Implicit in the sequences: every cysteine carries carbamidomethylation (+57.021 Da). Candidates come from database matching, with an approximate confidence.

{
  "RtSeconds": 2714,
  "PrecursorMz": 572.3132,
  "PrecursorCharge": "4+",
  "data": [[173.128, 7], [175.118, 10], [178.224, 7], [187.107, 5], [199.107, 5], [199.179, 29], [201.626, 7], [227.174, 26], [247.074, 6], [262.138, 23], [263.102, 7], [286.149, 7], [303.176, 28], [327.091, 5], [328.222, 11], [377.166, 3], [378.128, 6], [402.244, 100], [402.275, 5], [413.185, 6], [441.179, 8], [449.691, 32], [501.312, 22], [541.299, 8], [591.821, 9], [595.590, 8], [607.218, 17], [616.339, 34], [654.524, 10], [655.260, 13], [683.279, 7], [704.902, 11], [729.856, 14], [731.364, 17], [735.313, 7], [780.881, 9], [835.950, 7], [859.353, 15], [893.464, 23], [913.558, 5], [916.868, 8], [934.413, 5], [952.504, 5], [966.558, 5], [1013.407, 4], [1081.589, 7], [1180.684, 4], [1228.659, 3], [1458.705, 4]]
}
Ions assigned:
* 402.244 = y3
* 616.339 = y5
* 199.179 = a2
* 303.176 = y2
* 227.174 = b2
* 893.464 = b16^2
* 501.312 = y4
* 731.364 = y6
* 328.222 = b3
* 704.902 = b13^2
* 175.118 = y1
* 835.950 = b15^2
* 263.102 = int DF
* 201.626 = y3^2
* 286.149 = y2-17
* 378.128 = int DFD
* 199.107 = int TP
* 1180.684 = b11
Likeliest peptide: LLTPEKDGKVVLDFDDVVQR, 0.99
Modifications: none | Chemical formula: C102H168N26O33 | Calculated monoisotopic mass: 2285.2267 Da | Matched intensity: 57% | Backbone bonds with an ion: 10 of 19 | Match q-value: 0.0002 | Observed mass: 2285.224 Da | Order not fixed by the main ion series: P4-V11, L12-D13

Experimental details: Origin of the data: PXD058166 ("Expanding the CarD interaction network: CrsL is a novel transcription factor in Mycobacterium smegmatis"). The sample was prepared from Mycolicibacterium smegmatis. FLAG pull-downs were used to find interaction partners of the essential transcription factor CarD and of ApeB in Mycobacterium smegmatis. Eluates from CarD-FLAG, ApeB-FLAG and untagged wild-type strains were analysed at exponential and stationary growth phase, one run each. Sample details: material: cells; genotype: CarD-FLAG; treatment: anhydrotetracycline induction; dose: 1 ng/mL anhydrotetracycline; time: stationary phase (24 h); medium: Middlebrook 7H9 with 0.2% glycerol and 0.05% Tween 80; extract: anti-FLAG immunoprecipitation eluate. Cleavage enzyme: trypsin. Fragmentation by HCD; spectra measured on Orbitrap Fusion Lumos.